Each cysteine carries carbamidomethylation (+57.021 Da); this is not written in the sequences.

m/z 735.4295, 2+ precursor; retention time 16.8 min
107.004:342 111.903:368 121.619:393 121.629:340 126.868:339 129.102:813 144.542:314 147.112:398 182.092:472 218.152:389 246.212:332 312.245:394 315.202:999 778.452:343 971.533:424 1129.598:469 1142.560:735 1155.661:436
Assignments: 147.112 (y1), 218.152 (y2), 315.202 (y3), 1129.598 (y11), 971.533 (b9), 1155.661 (b11), 129.102 (y1-18)
Assignment: KVIKDCGGLIAPAK
Probability: 90%
Runners-up: nothing close
Modifications: only the fixed ones
Calculated monoisotopic mass: 1468.8436 Da
Matched intensity: 47%
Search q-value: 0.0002
Source protein: Oxidoreductase molybdopterin-binding domain-containing protein (ASPBRDRAFT_173972, A0A1L9UNY7)
Protein positions: 279-292
Neutral mass: 1468.844 Da
Order not shown by the fragments: K1-I3, K4-L9, I10-A11

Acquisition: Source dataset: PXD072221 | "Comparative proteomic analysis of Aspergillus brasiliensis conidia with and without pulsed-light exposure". The sample material stems from Aspergillus brasiliensis CBS 101740. Protease used: trypsin. The measurements were made on Q Exactive HF.